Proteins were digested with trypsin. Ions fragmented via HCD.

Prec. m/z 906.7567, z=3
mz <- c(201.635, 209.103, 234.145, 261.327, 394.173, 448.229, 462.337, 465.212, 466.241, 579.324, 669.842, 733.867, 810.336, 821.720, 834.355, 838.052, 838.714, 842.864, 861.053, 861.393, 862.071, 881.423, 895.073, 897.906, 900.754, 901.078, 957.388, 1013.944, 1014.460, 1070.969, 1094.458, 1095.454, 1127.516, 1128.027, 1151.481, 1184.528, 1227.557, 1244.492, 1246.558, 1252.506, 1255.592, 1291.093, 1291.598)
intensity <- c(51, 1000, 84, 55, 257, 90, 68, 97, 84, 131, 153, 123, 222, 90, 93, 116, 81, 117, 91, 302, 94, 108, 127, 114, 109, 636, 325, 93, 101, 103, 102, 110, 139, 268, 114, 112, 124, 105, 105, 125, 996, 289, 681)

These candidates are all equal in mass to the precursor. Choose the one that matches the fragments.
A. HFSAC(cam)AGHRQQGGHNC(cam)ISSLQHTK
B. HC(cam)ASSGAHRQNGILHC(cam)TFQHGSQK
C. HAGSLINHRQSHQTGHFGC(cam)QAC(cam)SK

C: HAGSLINHRQSHQTGHFGC(cam)QAC(cam)SK.

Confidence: 99%
Annotation:
209.103,b(2)
234.145,y(2)
394.173,y(3)
448.229,b(5)-H2O
465.212,y(4)
466.241,b(5)
579.324,b(6)
669.842,b(12) 2+
733.867,b(13) 2+
810.336,y(7)
881.423,b(16) 2+
900.754,precursor-H2O 3+
901.078,precursor-NH3 3+
957.388,y(8)
1094.458,y(9)
1095.454,y(9) iso1
1127.516,b(20) 2+
1128.027,b(20) 2+ iso1
1151.481,y(10)
1246.558,y(22)-H2O 2+
1252.506,y(11)
1255.592,y(22) 2+
1291.093,y(23) 2+
1291.598,y(23) 2+ iso1